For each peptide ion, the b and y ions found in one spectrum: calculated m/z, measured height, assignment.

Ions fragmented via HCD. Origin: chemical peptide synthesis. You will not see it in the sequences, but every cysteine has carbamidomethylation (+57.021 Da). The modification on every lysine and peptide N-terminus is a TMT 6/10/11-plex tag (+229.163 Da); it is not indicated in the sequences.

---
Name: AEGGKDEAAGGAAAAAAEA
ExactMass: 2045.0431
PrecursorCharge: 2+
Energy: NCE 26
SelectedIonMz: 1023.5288
mz_values: [219.10,290.13,301.21,430.25,503.25,574.28,644.35,672.86,701.37,736.89,759.36,772.41,807.93,843.45,878.97,914.48,979.01,1016.58,1030.48,1145.62,1216.66,1287.69,1344.72,1472.77,1543.81,1614.85]
intensity_values: [1,1,3,8,1,2,5,2,3,9,2,22,47,75,92,83,100,12,3,2,3,5,1,3,3,2]
assignment: ["y_2+","y_3+","b_1+","b_2+","y_6+","y_7+","b_9++","b_10++","b_11++","b_12++","y_10+","b_13++","b_14++","b_15++","b_16++","b_17++","b_18++","b_6+","y_13+","b_7+","b_8+","b_9+","b_10+","b_12+","b_13+","b_14+"]

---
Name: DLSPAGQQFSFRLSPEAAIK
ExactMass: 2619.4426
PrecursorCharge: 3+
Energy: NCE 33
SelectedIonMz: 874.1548
mz_values: [345.20,376.28,458.28,545.31,631.43,857.53,1038.58,1082.09]
intensity_values: [100,100,67,100,33,67,67,33]
assignment: ["b_1+","y_1+","b_2+","b_3+","y_4+","y_6+","y_17++","y_18++"]

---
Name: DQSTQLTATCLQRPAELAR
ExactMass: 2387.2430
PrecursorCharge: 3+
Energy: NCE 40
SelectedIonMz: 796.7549
mz_values: [175.12,246.16,328.69,345.20,359.24,473.26,488.28,527.31,559.32,560.29,656.37,661.34,693.37,789.39,800.44,902.48,958.50,1003.53,1015.51,1022.53,1107.57]
intensity_values: [100,10,3,67,27,31,5,4,8,33,58,33,4,54,4,15,4,7,5,7,4]
assignment: ["y_1+","y_2+","y_6++","b_1+","y_3+","b_2+","y_4+","y_9++","y_5+","b_3+","y_6+","b_4+","y_12++","b_5+","y_14++","b_6+","y_17++","b_7+","b_16++","y_18++","b_18++"]

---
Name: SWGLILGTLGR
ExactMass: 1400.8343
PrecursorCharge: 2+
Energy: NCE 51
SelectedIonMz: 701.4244
mz_values: [175.12,232.14,317.20,345.22,446.27,503.29,560.30,616.38,673.39,729.46,786.47,842.55,899.57,956.58,1085.65]
intensity_values: [55,13,52,9,4,29,100,6,75,3,19,1,6,2,1]
assignment: ["y_1+","y_2+","b_1+","y_3+","y_4+","y_5+","b_3+","y_6+","b_4+","y_7+","b_5+","y_8+","y_9+","b_7+","y_10+"]

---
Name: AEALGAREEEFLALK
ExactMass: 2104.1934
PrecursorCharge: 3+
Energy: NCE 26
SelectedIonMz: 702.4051
mz_values: [301.21,376.28,430.25,449.77,489.36,501.29,514.29,560.40,578.81,614.37,643.33,673.48,682.39,716.87,742.43,773.41,808.93,865.47,903.00,949.59]
intensity_values: [30,100,44,38,68,16,18,81,84,25,97,31,15,32,13,43,31,21,9,15]
assignment: ["b_1+","y_1+","b_2+","b_7++","y_2+","b_3+","b_8++","y_3+","b_9++","b_4+","b_10++","y_4+","y_9++","b_11++","b_6+","b_12++","b_13++","b_14++","y_14++","y_6+"]

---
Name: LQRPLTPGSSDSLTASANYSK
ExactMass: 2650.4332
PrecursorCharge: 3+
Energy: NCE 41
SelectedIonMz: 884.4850
mz_values: [314.21,343.25,376.28,463.31,469.80,471.31,518.33,546.84,590.36,626.37,633.87,691.39,734.90,740.41,791.44,811.45,837.55,841.97,898.48,938.60,969.52,1070.57,1381.76,1468.80]
intensity_values: [4,36,100,96,7,21,3,3,6,42,6,89,33,32,11,21,4,6,22,8,18,10,18,6]
assignment: ["b_3++","b_1+","y_1+","y_2+","b_6++","b_2+","b_7++","b_8++","b_9++","y_3+","b_10++","b_11++","b_12++","y_4+","b_13++","y_5+","b_5+","b_14++","y_6+","b_6+","y_7+","y_8+","b_11+","b_12+"]

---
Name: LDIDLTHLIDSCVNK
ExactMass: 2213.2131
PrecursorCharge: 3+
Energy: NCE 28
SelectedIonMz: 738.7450
mz_values: [376.28,458.28,490.32,519.30,575.84,589.39,632.38,657.86,686.39,689.89,733.41,749.42,764.92,799.48,813.42,836.45,862.96,900.52,919.98,951.48,1037.58,1064.56,1177.64]
intensity_values: [12,8,38,96,100,23,54,15,15,65,54,19,12,8,12,31,15,23,8,50,4,35,12]
assignment: ["y_1+","b_2+","y_2+","b_7++","b_8++","y_3+","b_9++","y_9++","b_4+","b_10++","b_11++","y_4+","y_11++","b_5+","b_12++","y_5+","b_13++","b_6+","b_14++","y_6+","b_7+","y_7+","y_8+"]

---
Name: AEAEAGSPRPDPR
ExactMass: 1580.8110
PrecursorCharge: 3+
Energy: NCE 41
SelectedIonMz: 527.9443
mz_values: [175.12,272.17,301.21,430.25,501.29,549.79,598.32,630.33,655.83,701.37,758.39,845.42,1081.54]
intensity_values: [32,100,4,6,4,5,2,9,48,3,6,7,6]
assignment: ["y_1+","y_2+","b_1+","b_2+","b_3+","b_9++","b_10++","b_4+","b_11++","b_5+","b_6+","b_7+","y_10+"]

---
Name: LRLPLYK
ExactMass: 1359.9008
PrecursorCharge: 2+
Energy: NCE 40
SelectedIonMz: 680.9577
mz_values: [343.25,355.25,376.28,493.32,499.36,509.83,539.34,612.44,652.42,749.48,822.58,862.56,985.64,1018.66]
intensity_values: [28,1,53,2,66,8,37,18,9,100,9,34,17,5]
assignment: ["b_1+","b_4++","y_1+","b_6++","b_2+","y_6++","y_2+","b_3+","y_3+","y_4+","b_5+","y_5+","b_6+","y_6+"]

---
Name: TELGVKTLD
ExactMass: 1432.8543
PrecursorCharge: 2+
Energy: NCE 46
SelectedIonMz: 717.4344
mz_values: [331.22,353.22,460.26,543.85,573.34,594.37,630.37,705.43,729.43,804.50,861.52,974.61,1103.65]
intensity_values: [39,3,100,11,36,4,88,17,28,4,9,4,3]
assignment: ["b_1+","y_4++","b_2+","b_6++","b_3+","b_7++","b_4+","y_4+","b_5+","y_5+","y_6+","y_7+","y_8+"]

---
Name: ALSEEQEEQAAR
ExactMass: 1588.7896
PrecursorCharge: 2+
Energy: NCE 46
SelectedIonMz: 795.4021
mz_values: [175.12,246.16,301.21,317.19,414.29,445.25,501.32,574.29,630.37,703.34,759.41,831.40,887.47,960.44,1016.51,1089.48,1145.55,1176.51,1289.60,1415.69]
intensity_values: [89,15,100,14,44,29,31,17,44,4,31,7,13,6,7,2,4,4,2,2]
assignment: ["y_1+","y_2+","b_1+","y_3+","b_2+","y_4+","b_3+","y_5+","b_4+","y_6+","b_5+","y_7+","b_6+","y_8+","b_7+","y_9+","b_8+","y_10+","y_11+","b_11+"]

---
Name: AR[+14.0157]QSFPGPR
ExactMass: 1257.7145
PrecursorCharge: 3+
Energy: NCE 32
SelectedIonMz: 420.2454
mz_values: [165.10,175.12,213.63,236.17,272.17,300.19,301.21,329.19,343.71,417.25,426.25,465.77,471.32,479.76,494.28,542.81,573.31,660.35,788.40,833.48,987.56]
intensity_values: [6,22,20,21,8,5,7,16,14,45,100,5,5,3,94,2,13,11,13,6,3]
assignment: ["y_3++","y_1+","y_4++","b_2++","y_2+","b_3++","b_1+","y_3+","b_4++","b_5++","y_4+","b_6++","b_2+","y_8++","b_7++","b_8++","y_5+","y_6+","y_7+","b_5+","b_7+"]

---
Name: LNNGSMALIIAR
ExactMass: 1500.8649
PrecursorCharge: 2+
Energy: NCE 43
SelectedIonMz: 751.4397
mz_values: [175.12,246.16,343.25,359.24,457.30,472.32,571.34,585.41,628.36,656.45,715.39,787.49,846.43,874.52,917.47,931.54,1030.56,1045.58,1143.64,1159.63]
intensity_values: [100,20,42,15,24,11,10,7,12,8,48,7,46,7,87,15,48,12,18,29]
assignment: ["y_1+","y_2+","b_1+","y_3+","b_2+","y_4+","b_3+","y_5+","b_4+","y_6+","b_5+","y_7+","b_6+","y_8+","b_7+","y_9+","b_8+","y_10+","b_9+","y_11+"]

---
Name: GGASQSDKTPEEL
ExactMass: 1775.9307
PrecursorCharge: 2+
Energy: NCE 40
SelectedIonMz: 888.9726
mz_values: [132.10,287.19,344.21,415.25,487.24,502.28,588.29,595.33,630.34,645.86,717.37,758.90,823.43,832.40,945.55,1060.57,1147.60,1189.66,1362.69,1490.75]
intensity_values: [5,21,21,31,11,28,3,30,28,24,14,12,6,100,16,4,4,3,2,2]
assignment: ["y_1+","b_1+","b_2+","b_3+","y_4+","b_4+","y_5+","b_8++","b_5+","b_9++","b_6+","b_11++","b_12++","b_7+","y_6+","y_7+","y_8+","b_8+","y_10+","y_12+"]